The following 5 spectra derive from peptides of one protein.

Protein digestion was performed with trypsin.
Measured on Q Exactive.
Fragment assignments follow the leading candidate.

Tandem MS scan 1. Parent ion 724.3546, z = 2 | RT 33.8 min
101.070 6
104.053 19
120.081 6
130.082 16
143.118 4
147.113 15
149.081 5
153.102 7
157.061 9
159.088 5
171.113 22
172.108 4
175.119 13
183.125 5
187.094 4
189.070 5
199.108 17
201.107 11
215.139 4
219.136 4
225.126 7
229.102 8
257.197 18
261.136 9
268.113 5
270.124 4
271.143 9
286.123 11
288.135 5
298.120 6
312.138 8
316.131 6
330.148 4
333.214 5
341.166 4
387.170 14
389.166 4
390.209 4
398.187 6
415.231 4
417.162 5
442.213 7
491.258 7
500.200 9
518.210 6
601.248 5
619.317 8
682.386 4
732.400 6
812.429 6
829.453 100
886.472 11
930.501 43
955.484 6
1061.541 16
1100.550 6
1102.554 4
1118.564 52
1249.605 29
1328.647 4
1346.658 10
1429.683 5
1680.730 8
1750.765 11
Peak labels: 175.119 y1 +R; 390.209 y3 +SQ; 491.258 y4 +T; 619.317 y5 +Q; 732.400 y6 +L; 829.453 y7 +P; 415.231 y7^2+; 930.501 y8 +T; 1061.541 y9 +M; 1118.564 y10 +G; 1249.605 y11 +M; 1346.658 y12 +P; 199.108 b2 +TP; 330.148 b3 +M; 387.170 b4 +G; 518.210 b5 +M; 812.429 y7-NH3; 1100.550 y10-H2O; 1328.647 y12-H2O; 312.138 b3-H2O; 500.200 b5-H2O; 601.248 b6-H2O; 171.113 a2; 189.070 int. MG; 201.107 int. PM-CO; 229.102 int. PM; 286.123 int. PMG; 417.162 int. PMGM; 101.070 immonium Q; 104.053 immonium M
Leading candidate: TPMGMTPLQTSQR
Assignment confidence: 99%

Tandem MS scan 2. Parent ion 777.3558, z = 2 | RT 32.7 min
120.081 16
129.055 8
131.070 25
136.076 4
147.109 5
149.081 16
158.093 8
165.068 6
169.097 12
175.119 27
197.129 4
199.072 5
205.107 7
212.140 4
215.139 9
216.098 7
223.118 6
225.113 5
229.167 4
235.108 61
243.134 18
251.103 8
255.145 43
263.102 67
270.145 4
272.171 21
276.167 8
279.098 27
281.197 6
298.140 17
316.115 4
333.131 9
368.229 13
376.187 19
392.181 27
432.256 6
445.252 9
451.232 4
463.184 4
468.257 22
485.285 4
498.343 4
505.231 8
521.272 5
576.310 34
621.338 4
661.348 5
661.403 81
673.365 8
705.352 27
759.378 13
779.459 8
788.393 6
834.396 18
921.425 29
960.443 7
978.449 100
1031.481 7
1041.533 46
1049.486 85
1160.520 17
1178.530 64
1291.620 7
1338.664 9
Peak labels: 175.119 y1 +R; 276.167 y2 +T; 432.256 y4 +GV; 576.310 y6 +GS; 705.352 y7 +E; 834.396 y8 +E; 921.425 y9 +S; 978.449 y10 +G; 1049.486 y11 +A; 1178.530 y12 +E; 1291.620 y13 +I; 263.102 b2 +DF; 376.187 b3 +I; 505.231 b4 +E; 158.093 y1-NH3; 960.443 y10-H2O; 1031.481 y11-H2O; 1160.520 y12-H2O; 235.108 a2; 215.139 int. IE-CO; 216.098 int. AGS; 243.134 int. IE; 316.115 int. EEG; 120.081 immonium F
Leading candidate: DFIEAGSEEGSGVTR
Assignment confidence: 99%

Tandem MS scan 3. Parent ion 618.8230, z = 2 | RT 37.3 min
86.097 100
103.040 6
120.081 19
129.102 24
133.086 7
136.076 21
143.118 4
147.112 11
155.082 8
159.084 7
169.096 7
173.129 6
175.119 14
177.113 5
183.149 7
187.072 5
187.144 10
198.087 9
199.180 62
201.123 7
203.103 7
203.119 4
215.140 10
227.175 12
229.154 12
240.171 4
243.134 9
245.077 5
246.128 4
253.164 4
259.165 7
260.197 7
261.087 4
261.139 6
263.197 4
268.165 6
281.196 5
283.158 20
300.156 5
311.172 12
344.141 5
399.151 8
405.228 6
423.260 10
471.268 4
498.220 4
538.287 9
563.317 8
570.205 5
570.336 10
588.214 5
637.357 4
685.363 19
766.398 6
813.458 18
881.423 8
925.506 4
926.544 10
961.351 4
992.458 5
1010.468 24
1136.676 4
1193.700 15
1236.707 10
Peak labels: 147.112 y1 +K; 260.197 y2 +L; 423.260 y3 +Y; 538.287 y4 +D; 637.357 y5 +V; 766.398 y6 +E; 881.423 y7 +D; 1010.468 y8 +E; 227.175 b2 +LI; 129.102 y1-H2O; 992.458 y8-H2O; 199.180 a2; 215.140 int. IE-CO; 243.134 int. IE; 245.077 int. ED; 86.097 immonium L/I; 136.076 immonium Y
Leading candidate: LIEDEVDYLK
Assignment confidence: 99%

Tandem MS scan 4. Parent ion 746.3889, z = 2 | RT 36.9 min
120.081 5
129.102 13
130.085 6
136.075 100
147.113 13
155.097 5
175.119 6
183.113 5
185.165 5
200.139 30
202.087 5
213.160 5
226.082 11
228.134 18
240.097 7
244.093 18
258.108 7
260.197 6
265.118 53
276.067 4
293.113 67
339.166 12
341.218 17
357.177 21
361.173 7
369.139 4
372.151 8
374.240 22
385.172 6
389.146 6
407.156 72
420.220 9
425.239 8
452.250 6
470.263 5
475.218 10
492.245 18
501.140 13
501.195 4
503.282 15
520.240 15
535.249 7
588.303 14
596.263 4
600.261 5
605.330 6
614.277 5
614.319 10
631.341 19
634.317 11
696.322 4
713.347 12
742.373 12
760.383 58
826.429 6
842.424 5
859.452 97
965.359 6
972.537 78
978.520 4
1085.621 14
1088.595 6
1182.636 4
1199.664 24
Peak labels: 147.113 y1 +K; 260.197 y2 +I; 374.240 y3 +N; 503.282 y4 +E; 631.341 y5 +Q; 760.383 y6 +E; 859.452 y7 +V; 972.537 y8 +L; 1085.621 y9 +L; 1199.664 y10 +N; 293.113 b2 +YE; 407.156 b3 +N; 520.240 b4 +L; 129.102 y1-H2O; 130.085 y1-NH3; 614.319 y5-NH3; 742.373 y6-H2O; 842.424 y7-NH3; 1182.636 y10-NH3; 389.146 b3-H2O; 265.118 a2; 492.245 a4; 185.165 int. LV-CO; 200.139 int. NL-CO; 213.160 int. LV; 226.082 int. EN-H2O; 228.134 int. NL; 240.097 int. EQ-H2O; 244.093 int. EN; 258.108 int. EQ; 339.166 int. ENL-H2O; 341.218 int. NLL; 357.177 int. ENL; 372.151 int. QEN; 470.263 int. ENLL; 501.195 int. EQEN; 136.075 immonium Y
Leading candidate: YENLLVEQENIK
Assignment confidence: 99%

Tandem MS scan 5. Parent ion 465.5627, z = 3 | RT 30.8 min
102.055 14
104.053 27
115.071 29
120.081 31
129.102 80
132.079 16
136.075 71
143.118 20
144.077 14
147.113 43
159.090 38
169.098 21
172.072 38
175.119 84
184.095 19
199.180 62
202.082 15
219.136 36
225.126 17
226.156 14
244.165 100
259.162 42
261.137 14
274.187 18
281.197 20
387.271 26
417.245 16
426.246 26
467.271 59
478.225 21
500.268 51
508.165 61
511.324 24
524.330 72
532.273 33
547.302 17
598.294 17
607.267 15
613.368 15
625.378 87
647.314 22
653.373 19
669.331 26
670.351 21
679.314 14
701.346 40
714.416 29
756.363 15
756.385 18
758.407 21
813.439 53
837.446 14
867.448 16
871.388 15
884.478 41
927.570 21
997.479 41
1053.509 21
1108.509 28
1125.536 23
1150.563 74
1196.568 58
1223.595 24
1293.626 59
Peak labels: 147.113 y1 +K; 837.446 y6; 997.479 y7 +C[+57.0215]; 1125.536 y8 +Q; 1196.568 y9 +A; 1293.626 y10 +P; 647.314 y10^2+; 129.102 y1-H2O; 1108.509 y8-NH3; 102.055 immonium E; 136.075 immonium Y
Leading candidate: TPAQC[+57.0215]LERYEK
Assignment confidence: 99%

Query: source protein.
Predicted protein (LOC112280123, A9U5D1, Physcomitrium patens).

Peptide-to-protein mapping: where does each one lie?
TPAQCLERYEK (91-101), DFIEAGSEEGSGVTR (318-332), TPMGMTPLQTSQR (341-353), LIEDEVDYLK (632-641), YENLLVEQENIK (785-796).

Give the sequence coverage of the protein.
covered=61; length=807 residues; coverage=8%